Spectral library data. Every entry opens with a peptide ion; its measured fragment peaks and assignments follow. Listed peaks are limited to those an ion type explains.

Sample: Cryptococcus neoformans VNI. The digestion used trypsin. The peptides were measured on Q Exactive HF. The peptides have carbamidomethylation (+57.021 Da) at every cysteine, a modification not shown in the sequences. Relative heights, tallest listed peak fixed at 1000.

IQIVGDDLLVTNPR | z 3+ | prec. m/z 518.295
70.0659 = 11 (imm(P)), 72.0814 = 252 (imm(V)), 86.0970 = 1000 (imm(L/I)), 175.1190 = 13 (y1), 185.1649 = 74 (int IV-CO)
201.1231 = 20 (int VT), 213.1597 = 44 (int IV), 225.1233 = 16 (b2-NH3), 242.1498 = 125 (b2), 255.1451 = 26 (y2-NH3)
272.1714 = 66 (y2), 288.0832 = 15 (int GDD), 293.6694 = 13 (y5^2), 355.2337 = 71 (b3), 369.1887 = 12 (y3-NH3)
386.2143 = 78 (y3), 387.1518 = 18 (int VGDD), 401.1670 = 14 (int GDDL), 454.3020 = 41 (b4), 487.2621 = 361 (y4)
586.3303 = 402 (y5), 626.3520 = 13 (b6), 699.4146 = 86 (y6), 741.3776 = 69 (b7), 854.4617 = 30 (b8)
Probability correct: 99%

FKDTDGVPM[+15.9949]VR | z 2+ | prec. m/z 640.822
70.0660 = 209 (imm(P)), 84.0816 = 183 (imm(K-NH3)), 120.0811 = 181 (imm(F)), 175.1192 = 151 (y1), 276.1710 = 1000 (b2)
373.1704 = 80 (int TDGV), 391.1978 = 453 (b3), 437.2157 = 276 (y8-NH3^2), 454.2776 = 99 (y4-CH4SO), 492.2486 = 238 (b4)
518.2763 = 961 (y4), 567.2863 = 250 (y10^2), 607.2727 = 325 (b5), 608.8185 = 342 (prec-CH4SO^2), 610.3673 = 110 (y6-CH4SO)
631.8172 = 86 (prec-H2O^2), 632.3187 = 121 (prec-H2O^2 isotope), 674.3658 = 413 (y6), 763.3619 = 213 (b7), 789.3920 = 112 (y7)
Probability correct: 99%

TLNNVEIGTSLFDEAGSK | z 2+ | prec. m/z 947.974
72.0813 = 332 (imm(V)), 74.0607 = 211 (a1), 84.0816 = 136 (imm(K-NH3)), 86.0969 = 412 (imm(L/I)), 87.0557 = 367 (imm(N))
120.0808 = 359 (imm(F)), 129.1020 = 240 (y1-H2O), 147.1125 = 213 (y1), 187.1437 = 462 (a2), 214.1177 = 144 (int NV)
215.1386 = 448 (b2), 229.0928 = 477 (int NN), 291.1657 = 439 (y3), 328.1612 = 434 (int NNV), 329.1820 = 205 (b3)
362.2024 = 232 (y4), 426.1968 = 171 (b4-NH3), 441.2439 = 159 (int LNNV), 443.2234 = 733 (b4), 457.2043 = 240 (int NNVE)
514.2964 = 327 (a5), 524.2830 = 199 (b5-H2O), 525.2662 = 537 (b5-NH3), 542.2928 = 1000 (b5), 606.2682 = 339 (y6)
653.3270 = 208 (b6-H2O), 654.3066 = 329 (b6-NH3), 671.3362 = 363 (b6)
Probability correct: 99%

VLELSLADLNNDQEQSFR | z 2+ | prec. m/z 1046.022
72.0815 = 150 (imm(V)), 86.0970 = 130 (imm(L/I)), 175.1192 = 389 (y1), 185.1651 = 374 (a2), 201.1234 = 65 (int LS)
213.1595 = 571 (b2), 243.1339 = 225 (int LE), 312.1543 = 77 (int ELS-H2O), 322.1875 = 265 (y2), 330.1662 = 86 (int ELS)
342.2020 = 1000 (b3), 356.2177 = 272 (int LEL), 409.2192 = 629 (y3), 427.2905 = 93 (a4), 443.2506 = 60 (int LELS)
455.2858 = 328 (b4), 514.3234 = 67 (a5), 524.3081 = 636 (b5-H2O), 537.2774 = 320 (y4), 542.3174 = 329 (b5)
637.3929 = 176 (b6-H2O), 655.4014 = 152 (b6), 666.3191 = 116 (y5), 726.4398 = 151 (b7), 794.3832 = 64 (y6)
Probability correct: 99%